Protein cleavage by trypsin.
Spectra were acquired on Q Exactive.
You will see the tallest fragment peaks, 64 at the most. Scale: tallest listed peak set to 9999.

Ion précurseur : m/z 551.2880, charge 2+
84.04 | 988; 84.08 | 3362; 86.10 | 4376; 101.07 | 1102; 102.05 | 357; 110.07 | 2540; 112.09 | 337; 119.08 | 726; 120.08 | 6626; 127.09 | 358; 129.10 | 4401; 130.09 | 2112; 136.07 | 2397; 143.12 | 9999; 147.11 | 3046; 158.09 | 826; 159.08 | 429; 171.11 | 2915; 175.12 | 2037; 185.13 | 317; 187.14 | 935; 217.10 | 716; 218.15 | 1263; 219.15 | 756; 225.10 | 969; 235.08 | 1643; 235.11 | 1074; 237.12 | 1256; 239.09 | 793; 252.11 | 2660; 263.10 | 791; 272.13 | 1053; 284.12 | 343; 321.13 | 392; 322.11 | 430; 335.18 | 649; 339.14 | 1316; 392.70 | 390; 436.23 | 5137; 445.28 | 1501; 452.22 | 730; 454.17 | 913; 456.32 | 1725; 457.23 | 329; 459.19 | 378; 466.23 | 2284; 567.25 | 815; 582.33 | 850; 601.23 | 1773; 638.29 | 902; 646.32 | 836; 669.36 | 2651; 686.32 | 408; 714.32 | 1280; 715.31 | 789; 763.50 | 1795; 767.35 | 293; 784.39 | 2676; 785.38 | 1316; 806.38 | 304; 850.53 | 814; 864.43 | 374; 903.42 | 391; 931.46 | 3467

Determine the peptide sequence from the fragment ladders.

The precursor at m/z 551.2880, charge 2+, has a neutral mass of 1100.561 Da.

y series, reading in from the C-terminus, initial value water plus a proton (19.018):
y1 147.11: +128.09 = K
y2 218.15: +71.04 = A
y4 445.28: +227.13 = a gap consistent with A + R, or L/I + N, or Q + V
y5 582.33: +137.05 = H
y6 669.36: +87.03 = S
y7 784.39: +115.03 = D
y8 931.46: +147.07 = F
MH+ minus the last y ion: 170.11 = a gap consistent with A + V, or G + L/I

That gives {170.11}FDSH{227.13}AK; these steps do not settle the rest.

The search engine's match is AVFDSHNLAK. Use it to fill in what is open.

170.11 Da is AV, whose residues add up to 170.106.
227.13 Da is NL, whose residues add up to 227.127.
Its calculated mass is 1100.561 Da, and the precursor gives 1100.561.

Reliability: high
Matched peaks:
m/z 84.08: immonium K-17
m/z 86.10: immonium L/I
m/z 110.07: immonium H
m/z 120.08: immonium F
m/z 129.10: y1-18
m/z 130.09: y1-17
m/z 143.12: a2
m/z 147.11: y1
m/z 171.11: b2
m/z 185.13: int. LA
m/z 218.15: y2
m/z 225.10: int. SH
m/z 235.11: int. FD-28
m/z 252.11: int. HN
m/z 263.10: int. FD
m/z 321.13: int. SHN-18
m/z 335.18: y6^2
m/z 339.14: int. SHN
m/z 392.70: y7^2
m/z 436.23: int. HNLA
m/z 445.28: y4
m/z 454.17: int. DSHN
m/z 457.23: y8-18^2
m/z 466.23: y8^2
m/z 582.33: y5
m/z 669.36: y6
m/z 767.35: y7-17
m/z 784.39: y7
m/z 931.46: y8